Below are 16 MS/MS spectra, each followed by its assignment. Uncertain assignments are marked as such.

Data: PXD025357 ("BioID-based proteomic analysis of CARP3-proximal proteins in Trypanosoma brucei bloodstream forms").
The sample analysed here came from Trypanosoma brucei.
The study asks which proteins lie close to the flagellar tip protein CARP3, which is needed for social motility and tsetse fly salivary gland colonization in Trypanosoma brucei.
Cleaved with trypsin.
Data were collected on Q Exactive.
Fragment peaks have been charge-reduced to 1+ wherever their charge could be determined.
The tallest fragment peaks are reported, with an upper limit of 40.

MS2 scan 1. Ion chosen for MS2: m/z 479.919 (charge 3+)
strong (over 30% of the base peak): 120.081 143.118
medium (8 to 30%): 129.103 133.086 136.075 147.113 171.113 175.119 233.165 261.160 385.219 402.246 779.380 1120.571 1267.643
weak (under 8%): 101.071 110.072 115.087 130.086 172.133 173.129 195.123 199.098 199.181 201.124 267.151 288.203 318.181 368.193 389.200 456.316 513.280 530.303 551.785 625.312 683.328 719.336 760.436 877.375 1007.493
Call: GLFIIDPQQNLR with an aluminium ion in place of three protons (+23.958 Da) (unlocalised), 90%
Protein match: thioredoxin-dependent peroxiredoxin (Tb09.160.4250, Q38EX8); Location: 129-140
Explained peaks: 101.071 imm. Q, 120.081 imm. F, 143.118 a2, 171.113 b2, 175.119 y1, 233.165 int LF-CO, 261.160 int LF, 288.203 y2, 318.181 b3, 385.219 y3-NH3, 402.246 y3, 513.280 y4-NH3, 530.303 y4, 551.785 y9-H2O^2, 625.312 y10-H2O^2, 683.328 b6, 877.375 y7-NH3, 1007.493 y8, 1120.571 y9, 1267.643 y10

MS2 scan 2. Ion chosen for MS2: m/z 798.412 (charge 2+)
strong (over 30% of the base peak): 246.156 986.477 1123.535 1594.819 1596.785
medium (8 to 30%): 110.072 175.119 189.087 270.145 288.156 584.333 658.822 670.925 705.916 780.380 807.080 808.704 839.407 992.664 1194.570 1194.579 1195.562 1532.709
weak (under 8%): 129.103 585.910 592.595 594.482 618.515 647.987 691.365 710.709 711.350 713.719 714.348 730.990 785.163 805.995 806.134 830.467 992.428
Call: TSVIAHFQNVHDAR picked at isotope +1, 99%
Chemical formula: C69H107N23O21; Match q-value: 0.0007; Protein match: RNA-binding protein, putative (Tb11.01.5690, Q382C7); Location: 310-323
Explained peaks: 110.072 imm. H, 175.119 y1, 189.087 b2, 246.156 y2, 270.145 b3-H2O, 288.156 b3, 711.350 y6, 839.407 y7, 986.477 y8, 1123.535 y9, 1194.579 y10

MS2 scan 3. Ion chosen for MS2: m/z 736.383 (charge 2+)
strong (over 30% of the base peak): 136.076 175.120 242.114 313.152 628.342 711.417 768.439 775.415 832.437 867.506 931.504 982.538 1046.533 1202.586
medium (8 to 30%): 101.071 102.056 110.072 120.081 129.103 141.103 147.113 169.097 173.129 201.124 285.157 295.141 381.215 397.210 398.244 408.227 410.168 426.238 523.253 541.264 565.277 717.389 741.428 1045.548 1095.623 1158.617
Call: SGPALN[Deamidated]VGPIATAM[Oxidation]R, 99%
Chemical formula: C62H106N18O21S; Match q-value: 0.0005; Protein match: Kinesin-like protein (Tb10.61.1750, Q388B7); Location: 394-408
Explained peaks: 175.120 y1, 242.114 b3, 285.157 a4, 295.141 b4-H2O, 313.152 b4, 397.210 int PALN[Deamidated], 398.244 a5, 408.227 b5-H2O, 426.238 b5, 523.253 b6-H2O, 541.264 b6, 565.277 y5, 711.417 y7-CH4SO, 768.439 y8-CH4SO, 775.415 y7, 832.437 y8, 867.506 y9-CH4SO, 931.504 y9, 982.538 y10-CH4SO, 1046.533 y10, 1095.623 y11-CH4SO

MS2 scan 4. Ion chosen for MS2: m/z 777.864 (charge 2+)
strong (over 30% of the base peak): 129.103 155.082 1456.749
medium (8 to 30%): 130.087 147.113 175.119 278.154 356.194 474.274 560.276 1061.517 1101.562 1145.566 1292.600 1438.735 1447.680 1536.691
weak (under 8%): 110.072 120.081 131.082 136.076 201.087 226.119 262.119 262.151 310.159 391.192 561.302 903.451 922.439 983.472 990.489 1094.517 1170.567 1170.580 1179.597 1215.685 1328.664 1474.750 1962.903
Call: FNTEASSSGELASPR picked at isotope +2, 75%
Explained peaks: 120.081 imm. F, 175.119 y1, 262.119 b2, 356.194 y7-H2O^2, 903.451 y9, 990.489 y10, 1061.517 y11

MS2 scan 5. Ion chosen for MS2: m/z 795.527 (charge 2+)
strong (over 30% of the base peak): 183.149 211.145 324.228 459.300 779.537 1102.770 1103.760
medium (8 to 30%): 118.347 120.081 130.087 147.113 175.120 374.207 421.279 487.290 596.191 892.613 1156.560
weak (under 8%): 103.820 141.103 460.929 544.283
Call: LPLYPLLPPLLLVK picked at isotope +1, 90%
Chemical formula: C82H137N15O16; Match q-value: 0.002; Protein match: Uncharacterized protein (Tb11.01.5090, Q382I8); Location: 165-178
Explained peaks: 130.087 y1-NH3, 147.113 y1, 183.149 a2, 211.145 b2, 324.228 b3, 374.207 int PLY, 421.279 int PLLP, 487.290 b4, 779.537 y7, 892.613 y8, 1102.770 y10

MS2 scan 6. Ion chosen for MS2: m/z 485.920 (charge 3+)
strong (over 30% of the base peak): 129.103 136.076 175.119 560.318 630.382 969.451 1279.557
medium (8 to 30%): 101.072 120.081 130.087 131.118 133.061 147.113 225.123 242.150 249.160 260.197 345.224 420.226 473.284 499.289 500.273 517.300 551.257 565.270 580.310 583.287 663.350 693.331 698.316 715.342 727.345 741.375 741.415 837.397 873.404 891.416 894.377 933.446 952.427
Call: KQYYN[Deamidated]QIQELK, 95%
Chemical formula: C66H102N16O21; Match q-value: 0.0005; Protein match: Kinesin-like protein (Tb10.61.1750, Q388B7); Location: 477-487
Explained peaks: 101.072 imm. Q, 120.081 b2-H2O^2, 129.103 y1-H2O, 130.087 y1-NH3, 136.076 imm. Y, 147.113 y1, 260.197 y2, 420.226 b3, 499.289 y4-H2O, 500.273 y4-NH3, 517.300 y4, 583.287 b4, 630.382 y5, 698.316 b5, 741.415 y6-NH3

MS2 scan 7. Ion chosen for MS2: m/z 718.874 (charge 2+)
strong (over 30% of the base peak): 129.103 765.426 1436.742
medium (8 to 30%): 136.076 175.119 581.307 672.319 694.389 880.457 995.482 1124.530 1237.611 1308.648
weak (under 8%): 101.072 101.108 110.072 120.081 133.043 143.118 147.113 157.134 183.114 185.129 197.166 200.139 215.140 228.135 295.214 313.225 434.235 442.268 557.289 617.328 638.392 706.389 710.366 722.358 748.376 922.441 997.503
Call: KALEDN[Deamidated]AIFASTR, 99%
Chemical formula: C62H101N17O22; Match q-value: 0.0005; Protein match: Uncharacterized protein (Tb03.48K5.60, Q582S6); Location: 289-301
Explained peaks: 101.108 a1, 120.081 imm. F, 157.134 int AL-CO, 175.119 y1, 183.114 b2-NH3, 185.129 int AL, 200.139 b2, 295.214 b3-H2O, 313.225 b3, 434.235 y4, 442.268 b4, 557.289 b5, 581.307 y5, 672.319 b6, 694.389 y6, 710.366 parent-NH3^2, 765.426 y7, 880.457 y8, 995.482 y9, 1124.530 y10, 1237.611 y11, 1308.648 y12, 1436.742 parent

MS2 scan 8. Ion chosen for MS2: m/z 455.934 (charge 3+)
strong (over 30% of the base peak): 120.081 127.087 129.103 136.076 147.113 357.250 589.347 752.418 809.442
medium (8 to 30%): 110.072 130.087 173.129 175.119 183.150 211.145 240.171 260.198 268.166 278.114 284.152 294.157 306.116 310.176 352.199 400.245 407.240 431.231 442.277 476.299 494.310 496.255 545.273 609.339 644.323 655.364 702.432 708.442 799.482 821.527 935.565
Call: [Carbamidomethyl]-PLYNITIHPLK, 70%
Explained peaks: 110.072 imm. H, 127.087 a1, 129.103 y1-H2O, 130.087 y1-NH3, 136.076 imm. Y, 147.113 y1, 183.150 int PL-CO, 211.145 int PL, 240.171 a2, 260.198 y2, 268.166 b2, 278.114 int YN, 352.199 int TIH, 357.250 y3, 431.231 b3, 476.299 y4-H2O, 494.310 y4, 545.273 b4, 708.442 y6, 821.527 y7, 935.565 y8

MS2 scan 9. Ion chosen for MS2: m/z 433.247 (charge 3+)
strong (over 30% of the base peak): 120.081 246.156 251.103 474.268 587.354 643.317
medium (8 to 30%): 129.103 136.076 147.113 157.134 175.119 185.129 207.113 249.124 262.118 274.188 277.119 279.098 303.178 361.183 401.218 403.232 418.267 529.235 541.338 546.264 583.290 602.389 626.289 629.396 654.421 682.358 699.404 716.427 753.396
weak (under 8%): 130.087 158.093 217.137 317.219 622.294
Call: KIEIGLPNEAGR picked at isotope +1, 90%
Chemical formula: C56H97N17O18; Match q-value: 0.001; Protein match: Protease regulatory ATPase subunit 4 (Tb10.70.3930, Q38BP7); Location: 307-318
Explained peaks: 158.093 y1-NH3, 175.119 y1, 303.178 y3, 529.235 y5-NH3, 541.338 b5, 546.264 y5, 626.289 y6-NH3, 643.317 y6, 654.421 b6

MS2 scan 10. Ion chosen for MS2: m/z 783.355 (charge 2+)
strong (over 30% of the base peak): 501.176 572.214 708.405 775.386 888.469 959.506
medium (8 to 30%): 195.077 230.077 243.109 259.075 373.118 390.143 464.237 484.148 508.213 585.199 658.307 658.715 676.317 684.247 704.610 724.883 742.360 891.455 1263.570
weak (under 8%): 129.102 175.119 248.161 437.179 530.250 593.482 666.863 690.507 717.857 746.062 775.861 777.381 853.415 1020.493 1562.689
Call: GGDAN[Deamidated]GAESTEVAAASR picked at isotope +2, 55%
Explained peaks: 175.119 y1, 230.077 b3, 891.455 y9, 1020.493 y10, 1263.570 y13

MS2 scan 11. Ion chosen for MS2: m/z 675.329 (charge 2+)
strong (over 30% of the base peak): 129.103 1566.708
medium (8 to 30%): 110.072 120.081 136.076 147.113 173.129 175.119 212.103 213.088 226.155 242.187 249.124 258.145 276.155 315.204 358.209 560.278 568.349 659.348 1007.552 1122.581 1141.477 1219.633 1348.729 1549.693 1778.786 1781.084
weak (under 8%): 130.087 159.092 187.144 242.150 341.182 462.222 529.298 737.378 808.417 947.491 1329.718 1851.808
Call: EFTYTYSVPNK picked at isotope +1, 70%
Explained peaks: 120.081 imm. F, 129.103 y1-H2O, 130.087 y1-NH3, 136.076 imm. Y, 147.113 y1, 249.124 a2, 341.182 y3-NH3, 358.209 y3, 808.417 y7

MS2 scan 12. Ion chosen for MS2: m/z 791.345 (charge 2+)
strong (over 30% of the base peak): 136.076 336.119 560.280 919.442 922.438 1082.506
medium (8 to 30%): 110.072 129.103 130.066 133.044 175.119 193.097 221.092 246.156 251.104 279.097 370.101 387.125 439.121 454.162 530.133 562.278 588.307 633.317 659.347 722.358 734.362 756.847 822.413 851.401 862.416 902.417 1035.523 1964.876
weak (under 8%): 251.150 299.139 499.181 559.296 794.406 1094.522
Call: GYDYYGQTANMAAR picked at isotope +1, 99%
Chemical formula: C68H97N19O23S; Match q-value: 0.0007
Explained peaks: 136.076 imm. Y, 175.119 y1, 193.097 a2, 221.092 b2, 246.156 y2, 251.104 int YD-CO, 279.097 int YD, 336.119 b3, 499.181 b4, 562.278 y5, 633.317 y6, 734.362 y7, 862.416 y8, 902.417 y9-NH3, 919.442 y9, 1082.506 y10

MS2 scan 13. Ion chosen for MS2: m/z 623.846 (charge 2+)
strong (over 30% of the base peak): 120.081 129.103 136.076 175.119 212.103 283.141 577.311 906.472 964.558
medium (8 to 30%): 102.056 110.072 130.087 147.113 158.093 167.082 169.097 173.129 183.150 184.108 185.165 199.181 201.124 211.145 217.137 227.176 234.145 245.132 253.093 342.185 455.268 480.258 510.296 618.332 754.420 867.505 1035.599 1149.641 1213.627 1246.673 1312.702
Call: PNAPLMLYISK, 99%
Chemical formula: C58H95N13O15S; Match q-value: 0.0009; Protein match: Elongation factor 2 (Tb10.70.2650, Q38BE4); Location: 374-384; Termini: one end was not made by the enzyme
Explained peaks: 129.103 y1-H2O, 130.087 y1-NH3, 136.076 imm. Y, 147.113 y1, 184.108 a2, 212.103 b2, 234.145 y2, 283.141 b3, 342.185 int PLM, 455.268 int PLML, 510.296 y4, 618.332 int PLMLY, 754.420 y6, 867.505 y7, 964.558 y8, 1035.599 y9, 1149.641 y10

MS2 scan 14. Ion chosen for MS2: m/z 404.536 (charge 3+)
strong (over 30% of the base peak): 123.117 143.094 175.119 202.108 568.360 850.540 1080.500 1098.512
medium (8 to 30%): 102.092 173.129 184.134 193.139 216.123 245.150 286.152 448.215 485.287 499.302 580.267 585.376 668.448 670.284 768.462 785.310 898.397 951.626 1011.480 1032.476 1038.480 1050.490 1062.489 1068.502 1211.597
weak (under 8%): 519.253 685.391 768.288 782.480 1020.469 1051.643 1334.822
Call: LSLIDLAGSER plus a calcium ion in place of two protons (+37.947 Da), site not determined, 90%
Protein match: Kinesin-like protein (Tb10.61.1750, Q388B7); Location: 713-723
Explained peaks: 173.129 a2, 175.119 y1, 286.152 y2-H2O, 448.215 y4, 519.253 y5, 580.267 b5, 768.288 y7-NH3, 785.310 y7, 898.397 y8, 1011.480 y9, 1080.500 y10-H2O, 1098.512 y10, 1211.597 parent

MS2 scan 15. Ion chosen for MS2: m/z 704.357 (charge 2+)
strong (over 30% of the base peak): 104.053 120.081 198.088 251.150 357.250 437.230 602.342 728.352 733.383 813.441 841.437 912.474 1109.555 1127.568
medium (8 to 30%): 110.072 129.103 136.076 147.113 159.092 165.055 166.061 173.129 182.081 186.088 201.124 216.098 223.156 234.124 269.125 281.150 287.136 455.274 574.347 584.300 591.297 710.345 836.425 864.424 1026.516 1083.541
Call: LHWFSGIANTVY, 99%
Chemical formula: C68H94N16O17; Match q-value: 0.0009; Protein match: Sodium stibogluconate resistance protein (Tb07.27E10.660, Q57ZF5); Location: 219-230; Termini: one end was not made by the enzyme
Explained peaks: 110.072 imm. H, 120.081 imm. F, 136.076 imm. Y, 159.092 imm. W, 173.129 int TV-CO, 182.081 y1, 186.088 int AN, 198.088 int NT-H2O, 201.124 int TV, 216.098 int NT, 223.156 a2, 251.150 b2, 269.125 int ANT-H2O, 281.150 y2, 287.136 int ANT, 437.230 b3, 584.300 b4, 710.345 b6-H2O, 728.352 b6, 813.441 a7, 841.437 b7, 912.474 b8, 1026.516 b9, 1109.555 b10-H2O, 1127.568 b10

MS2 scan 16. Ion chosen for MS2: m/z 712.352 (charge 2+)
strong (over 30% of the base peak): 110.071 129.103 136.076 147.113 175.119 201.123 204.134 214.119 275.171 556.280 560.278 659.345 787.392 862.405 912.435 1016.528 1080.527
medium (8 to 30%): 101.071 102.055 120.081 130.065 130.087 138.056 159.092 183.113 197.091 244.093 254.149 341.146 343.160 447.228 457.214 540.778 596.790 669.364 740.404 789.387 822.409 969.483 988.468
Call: VNEPDQAIVM[Oxidation]YK picked at isotope +1, 99%
Chemical formula: C62H99N15O21S; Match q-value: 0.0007
Explained peaks: 101.071 imm. Q, 102.055 imm. E, 129.103 y1-H2O, 130.087 y1-NH3, 136.076 imm. Y, 147.113 y1, 197.091 b2-NH3, 214.119 b2, 341.146 int NEP, 343.160 b3, 457.214 y3, 540.778 y9^2, 556.280 y4, 596.790 y10-NH3^2, 669.364 y5, 740.404 y6, 1080.527 y9